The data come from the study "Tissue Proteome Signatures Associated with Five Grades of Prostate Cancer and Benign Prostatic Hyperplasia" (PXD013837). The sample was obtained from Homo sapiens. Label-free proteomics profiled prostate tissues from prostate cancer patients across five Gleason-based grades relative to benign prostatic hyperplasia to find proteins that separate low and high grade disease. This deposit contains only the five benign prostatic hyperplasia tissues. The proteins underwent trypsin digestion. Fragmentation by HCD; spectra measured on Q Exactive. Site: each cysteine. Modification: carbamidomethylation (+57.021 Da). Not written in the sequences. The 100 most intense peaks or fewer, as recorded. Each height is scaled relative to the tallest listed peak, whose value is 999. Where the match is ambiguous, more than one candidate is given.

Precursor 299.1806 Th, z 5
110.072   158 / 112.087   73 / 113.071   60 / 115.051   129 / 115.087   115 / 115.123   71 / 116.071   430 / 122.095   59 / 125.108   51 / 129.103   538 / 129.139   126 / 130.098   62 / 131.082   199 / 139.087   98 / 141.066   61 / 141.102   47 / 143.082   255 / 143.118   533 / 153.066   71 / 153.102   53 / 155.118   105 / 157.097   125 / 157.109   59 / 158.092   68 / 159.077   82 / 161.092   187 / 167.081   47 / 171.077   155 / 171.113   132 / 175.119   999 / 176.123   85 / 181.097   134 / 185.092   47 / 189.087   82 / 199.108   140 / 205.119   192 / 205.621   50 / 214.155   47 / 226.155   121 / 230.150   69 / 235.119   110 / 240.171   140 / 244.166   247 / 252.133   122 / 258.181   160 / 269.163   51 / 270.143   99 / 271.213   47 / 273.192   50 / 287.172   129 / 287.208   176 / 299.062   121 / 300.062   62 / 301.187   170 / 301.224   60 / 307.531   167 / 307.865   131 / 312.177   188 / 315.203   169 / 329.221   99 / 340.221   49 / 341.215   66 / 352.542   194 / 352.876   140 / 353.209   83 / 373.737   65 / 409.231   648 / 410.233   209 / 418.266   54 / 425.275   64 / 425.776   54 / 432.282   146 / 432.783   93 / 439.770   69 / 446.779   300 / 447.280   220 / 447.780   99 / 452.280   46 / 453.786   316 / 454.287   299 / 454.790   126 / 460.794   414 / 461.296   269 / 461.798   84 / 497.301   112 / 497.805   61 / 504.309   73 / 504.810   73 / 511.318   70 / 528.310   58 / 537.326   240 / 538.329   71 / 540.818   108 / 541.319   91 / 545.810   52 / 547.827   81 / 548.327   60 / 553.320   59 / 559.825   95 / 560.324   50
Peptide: KSAPSTGGVK[Trimethyl]KPHR
Match probability: 0.75
Other candidates: none of these (0.25)
Interpreted peaks: 175.119 y1; 312.177 y2; 409.231 y3; 205.119 y3(2+); 537.326 y4; 269.163 y4(2+); 432.282 y7(2+); 460.794 y8(2+); 307.531 y8(3+); 511.318 y9(2+); 341.215 y9(3+); 287.172 b3; 157.109 y1-18; 158.092 y1-17; 452.280 y8-17(2+); 199.108 b2-17; 270.143 b3-17; 110.072 H immonium; 112.087 R-17 immonium; 176.123 y1 M+1; 205.621 y3(2+) M+1; 307.865 y8(3+) M+1; 410.233 y3 M+1; 432.783 y7(2+) M+1; 461.296 y8(2+) M+1; 461.798 y8(2+) M+2; 538.329 y4 M+1